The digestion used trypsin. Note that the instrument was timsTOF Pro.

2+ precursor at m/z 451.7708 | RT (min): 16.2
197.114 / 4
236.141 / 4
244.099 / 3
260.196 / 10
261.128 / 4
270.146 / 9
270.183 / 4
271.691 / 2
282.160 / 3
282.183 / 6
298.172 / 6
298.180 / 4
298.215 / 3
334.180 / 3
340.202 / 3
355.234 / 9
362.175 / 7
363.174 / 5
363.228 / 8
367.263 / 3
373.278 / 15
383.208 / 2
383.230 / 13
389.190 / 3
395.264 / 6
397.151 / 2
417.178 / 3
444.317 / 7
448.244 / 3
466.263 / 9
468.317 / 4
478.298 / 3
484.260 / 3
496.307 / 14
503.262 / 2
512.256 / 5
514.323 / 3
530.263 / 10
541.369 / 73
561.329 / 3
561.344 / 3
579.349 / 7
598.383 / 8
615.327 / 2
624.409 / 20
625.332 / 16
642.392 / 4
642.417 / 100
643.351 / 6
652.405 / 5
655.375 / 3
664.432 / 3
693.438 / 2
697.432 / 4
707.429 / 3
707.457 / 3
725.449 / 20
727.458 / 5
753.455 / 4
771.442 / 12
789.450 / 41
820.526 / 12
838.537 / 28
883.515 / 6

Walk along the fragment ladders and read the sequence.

From precursor m/z 451.7708 and charge 2+, the neutral mass comes to 901.527 Da.

y-ion ladder, read starting at the C-terminus, from H2O plus a proton (19.018):
y2 260.196: +241.178 = a gap, perhaps K + L/I
y3 373.278: +113.082 = L/I
y4 444.317: +71.039 = A
y5 541.369: +97.052 = P
y6 642.417: +101.048 = T
y7 789.450: +147.033 = M(+15.99)
Final y -> MH+: 113.08 = L/I

For the b series, read from the N-terminus and start from a proton (1.007):
b2 261.128: +260.121 = a gap, perhaps L/I + M(+15.99), or P + Y
b3 362.175: +101.047 = T
b5 530.263: +168.088 = a gap, perhaps A + P
b6 643.351: +113.088 = L/I
What remains between the final b ion and the whole peptide (MH+, less water)? 241.17 = a gap, perhaps K + L/I

Combined: LM[Oxidation]TPAL<241.178>. These steps give only the mass of each gap. L = Leu or Ile.

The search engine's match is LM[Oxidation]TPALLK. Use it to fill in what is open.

Gap 241.178 -> LK (241.179)
Total: 901.531 Da calculated, 901.527 Da from the precursor.

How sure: firm, 99%
Marked peaks: y2 = 260.196, b2 = 261.128, int(TPA) = 270.146, int(PAL) = 282.183, a3 = 334.180, b3 = 362.175, y3 = 373.278, int(TPAL) = 383.230, int(PALL) = 395.264, int(M[Oxidation]TPA) = 417.178, y4 = 444.317, b5-CH4SO = 466.263, b5-H2O = 512.256, b5 = 530.263, y5 = 541.369, b6-CH4SO = 579.349, y6-H2O = 624.409, b6-H2O = 625.332, y6 = 642.417, b6 = 643.351, y7-CH4SO = 725.449, y7-H2O = 771.442, y7 = 789.450